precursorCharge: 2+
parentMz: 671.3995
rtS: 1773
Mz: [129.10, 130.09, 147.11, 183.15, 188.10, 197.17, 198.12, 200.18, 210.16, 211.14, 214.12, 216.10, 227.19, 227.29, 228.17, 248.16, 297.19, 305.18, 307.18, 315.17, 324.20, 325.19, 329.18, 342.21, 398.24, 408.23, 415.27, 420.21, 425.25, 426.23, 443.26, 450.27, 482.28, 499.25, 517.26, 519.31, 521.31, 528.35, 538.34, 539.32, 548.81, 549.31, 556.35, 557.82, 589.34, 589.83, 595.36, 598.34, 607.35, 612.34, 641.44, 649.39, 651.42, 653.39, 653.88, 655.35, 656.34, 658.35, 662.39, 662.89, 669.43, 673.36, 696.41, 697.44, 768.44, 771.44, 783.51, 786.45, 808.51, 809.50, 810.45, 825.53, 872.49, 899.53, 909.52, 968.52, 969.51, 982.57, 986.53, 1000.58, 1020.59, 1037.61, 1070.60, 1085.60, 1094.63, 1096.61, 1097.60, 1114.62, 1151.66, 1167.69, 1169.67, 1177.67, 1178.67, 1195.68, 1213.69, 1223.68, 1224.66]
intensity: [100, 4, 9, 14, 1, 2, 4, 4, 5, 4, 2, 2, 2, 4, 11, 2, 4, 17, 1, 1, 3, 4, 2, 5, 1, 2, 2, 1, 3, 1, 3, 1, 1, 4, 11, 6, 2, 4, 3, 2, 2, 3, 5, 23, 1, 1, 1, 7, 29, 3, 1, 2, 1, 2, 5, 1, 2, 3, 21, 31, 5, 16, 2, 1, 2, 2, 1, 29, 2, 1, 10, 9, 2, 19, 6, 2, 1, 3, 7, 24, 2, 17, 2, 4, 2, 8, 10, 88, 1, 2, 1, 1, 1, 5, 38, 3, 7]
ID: KVNTLIRPDGTK
Confidence: highly likely, 90%
Mods: none | Molecular formula: C58H104N18O18 | Calculated monoisotopic mass: 1340.7776 Da | Precursor mass error: +5.1 ppm | Share of listed intensity explained: 86% | Bonds covered: 11 of 11 | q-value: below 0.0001 | Order not fixed by the main ion series: none
Matched peaks:
147.11 y1
248.16 y2
305.18 y3
420.21 y4
517.26 y5
673.36 y6
786.45 y7
899.53 y8
450.27 y8++
1000.58 y9
1114.62 y10
557.82 y10++
1213.69 y11
607.35 y11++
228.17 b2
342.21 b3
443.26 b4
556.35 b5
669.43 b6
825.53 b7
1037.61 b9
519.31 b9++
1094.63 b10
1195.68 b11
598.34 b11++
129.10 y1-H2O
130.09 y1-NH3
499.25 y5-H2O
655.35 y6-H2O
656.34 y6-NH3
768.44 y7-H2O
982.57 y9-H2O
1096.61 y10-H2O
1097.60 y10-NH3
548.81 y10-H2O++
549.31 y10-NH3++
210.16 b2-H2O
211.14 b2-NH3
324.20 b3-H2O
325.19 b3-NH3
425.25 b4-H2O
426.23 b4-NH3
538.34 b5-H2O
539.32 b5-NH3
651.42 b6-H2O
808.51 b7-NH3
1020.59 b9-NH3
1177.67 b11-H2O
589.34 b11-H2O++
589.83 b11-NH3++
200.18 a2
415.27 a4
528.35 a5
641.44 a6
1167.69 a11
662.39 precursor-H2O++
662.89 precursor-NH3++
188.10 int. NT-CO
214.12 int. VN
216.10 int. NT
315.17 int. VNT
329.18 int. NTL
482.28 int. IRPD
1178.67 b11-H2O M+1

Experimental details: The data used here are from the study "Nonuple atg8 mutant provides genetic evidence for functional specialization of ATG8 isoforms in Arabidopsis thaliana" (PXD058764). The sample was obtained from Arabidopsis thaliana. Conditions of this sample: strain: Col-0; material: seedlings, 7-day-old; extract: streptavidin pull-down of biotinylated proteins, on-bead trypsin digest. The protein sample was treated with trypsin for digestion. These are HCD spectra acquired on Orbitrap Exploris 480.